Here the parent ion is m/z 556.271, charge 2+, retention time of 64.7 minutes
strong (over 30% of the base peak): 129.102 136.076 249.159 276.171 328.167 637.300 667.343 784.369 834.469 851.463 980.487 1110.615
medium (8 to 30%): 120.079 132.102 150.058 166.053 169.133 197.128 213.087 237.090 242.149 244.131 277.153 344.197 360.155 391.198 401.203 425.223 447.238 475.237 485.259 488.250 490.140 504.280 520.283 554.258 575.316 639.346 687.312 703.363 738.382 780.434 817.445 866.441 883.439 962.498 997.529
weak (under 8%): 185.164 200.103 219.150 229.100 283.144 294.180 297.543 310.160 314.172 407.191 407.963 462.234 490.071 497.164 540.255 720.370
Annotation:
150.058  y(1)
425.223  y(3)
540.255  y(4)
637.300  y(5)
784.369  y(6)
883.439  y(7)
980.487  y(8)
229.100  b(2)
328.167  b(3)
475.237  b(4)
687.312  b(6)
310.160  b(3)-H2O
344.197  internal-PVF
360.155  internal-FPD
391.198  internal-DFK
488.250  internal-PDFK
120.079  Imm-F
Rank 1: MPVFPDFKM [0.99]
Calculated monoisotopic mass: 1110.5242 Da
Matched intensity: 37%
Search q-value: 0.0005
Source protein: RNA polymerase II-associated factor 1 homolog (PAF1, Q8N7H5)
Position in protein: 205-213
Measured neutral mass: 1110.527 Da

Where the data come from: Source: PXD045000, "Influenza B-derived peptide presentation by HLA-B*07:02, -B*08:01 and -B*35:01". The origin of the sample is Homo sapiens. Sample details: strain: C1R.B*07:02; material: B-lymphoblastoid cells; genotype: transfected with HLA-B*07:02; treatment: uninfected; extract: HLA class I peptides immunopurified with W6/32 antibody; fraction: pool 5. These are peptides measured without any protease digest. MS used: Q Exactive.